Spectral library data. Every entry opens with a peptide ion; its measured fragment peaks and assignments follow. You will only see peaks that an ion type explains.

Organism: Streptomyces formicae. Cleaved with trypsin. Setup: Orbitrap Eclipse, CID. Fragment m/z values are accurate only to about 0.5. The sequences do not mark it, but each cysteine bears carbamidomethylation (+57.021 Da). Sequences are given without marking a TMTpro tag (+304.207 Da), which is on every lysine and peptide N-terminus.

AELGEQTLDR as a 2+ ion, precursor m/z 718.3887
376.29 18 b1
504.20 8 y4
505.31 28 b2
618.39 23 b3
632.33 29 y5
675.37 9 b4
709.35 30 precursor-H2O++
761.53 5 y6
804.43 34 b5
818.38 17 y7
931.48 32 y8
932.39 23 y8 isotope
1033.57 10 b7
1042.54 5 y9-H2O
1060.54 27 y9
1061.47 6 y9 isotope
1146.56 9 b8
1261.64 100 b9
1262.62 20 b9 isotope
Assignment confidence: 0.99

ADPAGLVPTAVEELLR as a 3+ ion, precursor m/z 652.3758
288.21 8 y2
358.67 8 b5++
401.25 6 y3
415.23 74 y7++ or b6++
464.76 90 b7++
514.32 64 y9++
564.27 14 y10++ or b9++
590.25 7 b10-H2O++
716.40 48 b5
717.35 18 b5 isotope
758.42 7 y6
829.47 33 y7 or b6
834.91 23 b14++
891.45 12 b15++
928.51 34 b7
1027.57 100 y9
Assignment confidence: 0.99